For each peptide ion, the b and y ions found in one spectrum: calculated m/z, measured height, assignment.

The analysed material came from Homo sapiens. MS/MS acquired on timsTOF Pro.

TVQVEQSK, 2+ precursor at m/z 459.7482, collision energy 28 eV
590.314	999 y5
362.203	609 y3
817.441	521 y7
491.246	400 y4
718.373	400 y6

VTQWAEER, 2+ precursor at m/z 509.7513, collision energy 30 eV
504.241	999 y4
201.123	249 b2
690.321	244 y5
715.341	234 b6
304.162	233 y2
818.379	163 y6
515.261	160 b4
329.182	129 b3
433.204	125 y3

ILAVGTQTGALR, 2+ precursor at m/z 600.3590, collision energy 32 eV
803.437	999 y8
227.175	827 b2
645.368	676 y6
359.240	491 y3
902.505	481 y9
298.213	453 b3
1086.627	354 y11
973.543	333 y10
517.309	281 y5
746.416	209 y7
416.262	203 y4

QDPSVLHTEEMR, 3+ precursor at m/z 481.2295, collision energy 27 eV
802.351	999 y6
665.292	921 y5
401.679	753 y6^2+
458.221	611 y7^2+
551.271	502 y9^2+
599.798	479 y10^2+
306.159	424 y2
915.435	406 y7
1014.504	370 y8
564.245	356 y4
527.246	347 b5
1101.536	329 y9
435.202	301 y3
507.755	146 y8^2+

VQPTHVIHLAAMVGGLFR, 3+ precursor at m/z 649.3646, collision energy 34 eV
390.215	999 y7^2+
648.383	783 y6
850.460	639 y8
549.314	593 y5
586.324	576 y11^2+
1171.641	563 y11
513.298	491 b9^2+
456.756	461 b8^2+
548.817	461 b10^2+
760.930	453 y14^2+
859.980	394 y16^2+
492.293	385 y4
322.187	368 y2
584.335	364 b11^2+
812.953	351 b16^2+
642.866	339 y12^2+
662.362	330 b6
921.497	292 y9
1034.582	288 y10
811.453	284 y15^2+
779.423	262 y7
1284.724	250 y12
775.446	241 b7
912.505	186 b8
1383.793	102 y13

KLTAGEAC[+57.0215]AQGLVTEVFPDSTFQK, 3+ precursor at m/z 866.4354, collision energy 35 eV
600.806	999 b12^2+
515.753	694 b10^2+
650.340	627 b13^2+
485.237	535 y8^2+
700.864	535 b14^2+
671.372	493 b7
765.385	485 b15^2+
1200.604	468 b12
544.264	435 b11^2+
814.919	422 b16^2+
1087.520	422 b11
1162.067	414 b22^2+
649.817	410 y11^2+
610.320	389 y5
1298.626	372 y11
883.952	355 y16^2+
1030.499	347 b10
1197.579	334 y10
1088.533	289 b21^2+
969.468	276 y8
1400.720	255 b14
1299.673	213 b13
822.399	159 y7
534.772	125 y9^2+
1068.536	75 y9

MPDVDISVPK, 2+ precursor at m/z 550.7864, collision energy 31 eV
343.234	999 y3
969.525	783 y9
344.127	768 b3
443.196	683 b4
671.307	627 b6
658.377	602 y6
229.101	467 b2
543.350	467 y5
244.166	462 y2
757.445	427 y7
558.223	417 b5
872.472	387 y8
430.266	346 y4
758.339	326 b7
857.407	276 b8

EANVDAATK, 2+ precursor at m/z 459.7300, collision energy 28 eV
505.262	999 y5
718.373	571 y7
319.198	483 y3
390.235	456 y4
772.347	428 b8
529.225	419 b5
604.330	350 y6
315.130	313 b3
789.410	253 y8

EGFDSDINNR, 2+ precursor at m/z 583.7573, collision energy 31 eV
334.140	999 b3
631.316	886 y5
833.375	817 y7
516.289	799 y4
718.348	695 y6
992.396	182 b9

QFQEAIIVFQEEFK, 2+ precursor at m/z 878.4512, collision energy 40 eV
926.462	999 y7
1039.546	791 y8
827.393	687 y6
830.441	557 b7
717.357	469 b6
404.193	449 b3
552.266	449 y4
1152.630	440 y9
604.273	437 b5
1223.667	367 y10
680.325	328 y5
533.235	252 b4
423.224	197 y3
276.134	188 b2
1352.710	181 y11
929.509	158 b8
1204.636	125 b10
1627.837	122 y13
294.181	120 y2
1076.578	93 b9
1333.679	84 b11
1480.768	73 y12

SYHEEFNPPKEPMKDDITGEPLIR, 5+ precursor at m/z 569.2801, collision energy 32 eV
684.404	999 y6
498.340	992 y4
646.247	727 b5
907.358	707 b7
401.287	700 y3
728.331	666 b12^2+
793.851	598 b13^2+
793.315	476 b6
968.514	421 y17^2+
388.162	197 b3
517.204	197 b4

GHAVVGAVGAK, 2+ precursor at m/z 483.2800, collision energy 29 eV
275.171	999 y3
771.472	929 y9
502.298	790 y6
365.193	668 b4
700.435	482 y8
601.367	372 y7
521.283	366 b6
464.262	360 b5
748.410	273 b9
592.320	139 b7